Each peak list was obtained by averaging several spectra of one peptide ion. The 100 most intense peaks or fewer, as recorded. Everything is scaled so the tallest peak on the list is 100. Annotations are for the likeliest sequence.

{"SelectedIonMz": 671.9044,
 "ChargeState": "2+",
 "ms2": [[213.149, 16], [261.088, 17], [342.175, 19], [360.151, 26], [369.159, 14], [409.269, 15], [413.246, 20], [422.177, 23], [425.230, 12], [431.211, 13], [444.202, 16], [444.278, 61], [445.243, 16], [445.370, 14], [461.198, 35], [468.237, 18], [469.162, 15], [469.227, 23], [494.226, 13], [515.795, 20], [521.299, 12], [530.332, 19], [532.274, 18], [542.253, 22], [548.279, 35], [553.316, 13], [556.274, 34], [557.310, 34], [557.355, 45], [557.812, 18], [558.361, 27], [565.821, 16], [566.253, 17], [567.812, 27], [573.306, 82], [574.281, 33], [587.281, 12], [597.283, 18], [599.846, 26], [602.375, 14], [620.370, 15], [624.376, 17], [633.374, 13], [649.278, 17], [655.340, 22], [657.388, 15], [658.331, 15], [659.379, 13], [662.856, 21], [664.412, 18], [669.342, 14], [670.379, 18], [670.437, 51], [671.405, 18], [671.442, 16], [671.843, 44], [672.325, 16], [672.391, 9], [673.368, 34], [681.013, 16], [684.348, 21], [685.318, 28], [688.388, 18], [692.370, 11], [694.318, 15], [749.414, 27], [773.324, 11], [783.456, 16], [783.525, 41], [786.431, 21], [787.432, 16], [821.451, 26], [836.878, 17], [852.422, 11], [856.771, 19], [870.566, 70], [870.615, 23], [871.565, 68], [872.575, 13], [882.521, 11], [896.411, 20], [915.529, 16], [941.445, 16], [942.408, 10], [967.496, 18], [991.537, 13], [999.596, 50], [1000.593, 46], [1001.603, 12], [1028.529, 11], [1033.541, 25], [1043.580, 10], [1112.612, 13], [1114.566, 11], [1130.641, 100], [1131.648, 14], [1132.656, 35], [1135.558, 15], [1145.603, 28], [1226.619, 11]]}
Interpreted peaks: VME internal (360.151) | y4 (444.278) | MESI internal (461.198) | b5-H2O (542.253) | y10-NH3++ (557.310) | y5 (557.355) | y10-NH3++ isotope (557.812) | y5 isotope (558.361) | y10++ (565.821) | b6-H2O (655.340) | y7 (783.525) | b7 (786.431) | b7 isotope (787.432) | y8 (870.566) | y8 isotope (871.565) | y8 2nd isotope (872.575) | y9 (999.596) | y9 isotope (1000.593) | y9 2nd isotope (1001.603) | y10-H2O (1112.612) | y10 (1130.641) | y10 isotope (1131.648)
Sequence: IVMESIIIPTVK
Chance of being right: 0.99
Mods: none
Chemical formula: C62H111N13O17S
Monoisotopic mass: 1341.7942 Da
Matched intensity: 34%
Order not fixed by the main ion series: I1-V2, P9-K12

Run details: The sample originates from Zea mays. Tandem mass spectra were obtained by CID.